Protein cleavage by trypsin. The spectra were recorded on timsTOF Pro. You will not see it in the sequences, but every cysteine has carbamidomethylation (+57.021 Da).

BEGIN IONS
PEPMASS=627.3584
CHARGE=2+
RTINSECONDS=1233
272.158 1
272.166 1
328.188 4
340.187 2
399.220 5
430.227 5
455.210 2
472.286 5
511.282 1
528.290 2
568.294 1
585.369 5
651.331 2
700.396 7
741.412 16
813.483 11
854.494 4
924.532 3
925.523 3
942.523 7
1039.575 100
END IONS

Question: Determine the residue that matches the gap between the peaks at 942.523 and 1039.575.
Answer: The difference is 97.052, which corresponds to proline (P), residue mass 97.053.

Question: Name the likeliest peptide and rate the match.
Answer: TLPELDITVPR
Est. probability: 0.99
Alternatives: none

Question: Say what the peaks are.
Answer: 340.187 (internal LPE), 455.210 (internal PELD), 472.286 (y(4)), 511.282 (y(9)-H2O++), 568.294 (internal PELDI), 585.369 (y(5)), 651.331 (b(6)-H2O), 700.396 (y(6)), 813.483 (y(7)), 942.523 (y(8)), 1039.575 (y(9))
Another precursor seems to contribute: DVLAIPTIPGEK/2 at m/z 626.86, with 328.188 (b(3)), 399.220 (b(4)), 430.227 (y(4)), 741.412 (y(7)), 854.494 (y(8))